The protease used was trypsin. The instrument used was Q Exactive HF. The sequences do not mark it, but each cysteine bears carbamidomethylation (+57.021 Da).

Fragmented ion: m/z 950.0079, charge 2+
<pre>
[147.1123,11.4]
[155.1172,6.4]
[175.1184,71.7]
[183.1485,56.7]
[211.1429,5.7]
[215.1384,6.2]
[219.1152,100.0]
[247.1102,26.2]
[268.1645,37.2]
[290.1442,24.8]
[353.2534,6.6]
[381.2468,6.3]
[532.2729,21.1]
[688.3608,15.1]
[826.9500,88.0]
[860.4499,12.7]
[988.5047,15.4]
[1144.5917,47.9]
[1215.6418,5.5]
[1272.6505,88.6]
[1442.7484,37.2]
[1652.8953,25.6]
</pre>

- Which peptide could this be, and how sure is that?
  {"M(ox)VPIGLGAGVQTAGVEIN(deam)R": 0.99}

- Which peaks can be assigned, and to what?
  175.1184  y1 +R
290.1442  y2 +N(deam)
532.2729  y4 +EI
688.3608  y6 +GV
860.4499  y8 +TA
988.5047  y9 +Q
1144.5917  y11 +GV
1272.6505  y13 +GA
1442.7484  y15 +GL
1652.8953  y17 +PI
826.9500  y17(2+)
247.1102  b2 +M(ox)V
219.1152  a2
183.1485  int. PI-CO
211.1429  int. PI
268.1645  int. PIG
381.2468  int. PIGL